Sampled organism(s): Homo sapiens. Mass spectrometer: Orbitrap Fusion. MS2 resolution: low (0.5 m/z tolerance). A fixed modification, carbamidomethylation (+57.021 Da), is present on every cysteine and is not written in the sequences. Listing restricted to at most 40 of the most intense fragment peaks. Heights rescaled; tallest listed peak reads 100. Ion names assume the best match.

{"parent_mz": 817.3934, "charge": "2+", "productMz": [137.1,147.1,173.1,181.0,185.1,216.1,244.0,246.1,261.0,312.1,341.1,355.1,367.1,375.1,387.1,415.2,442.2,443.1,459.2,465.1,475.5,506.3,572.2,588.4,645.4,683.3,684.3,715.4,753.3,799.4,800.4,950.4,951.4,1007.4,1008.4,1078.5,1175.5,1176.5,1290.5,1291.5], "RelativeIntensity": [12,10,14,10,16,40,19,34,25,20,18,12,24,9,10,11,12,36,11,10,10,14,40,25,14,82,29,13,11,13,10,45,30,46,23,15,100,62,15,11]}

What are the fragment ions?
y1 at 185.1, b2 at 216.1, y3 at 387.1, b4-NH3 at 442.2, b4 at 459.2, y12++ at 588.4, y6 at 683.3, b7 at 684.3, a8 at 753.3, y9 at 950.4, y10 at 1007.4, y10 iso1 at 1008.4, y11 at 1078.5, y12 at 1175.5, y12 iso1 at 1176.5, y13 at 1290.5, y13 iso1 at 1291.5

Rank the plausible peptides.
SQQDPAGPGLPAQSDR[Label:13C(6)15N(4)] [high]

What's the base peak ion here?
m/z 1175.5, ion y12, the last 12 residues (PAGPGLPAQSDR), charge 1+.

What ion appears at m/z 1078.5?
m/z 1078.5 = y11; the last 11 residues (AGPGLPAQSDR), charge 1+.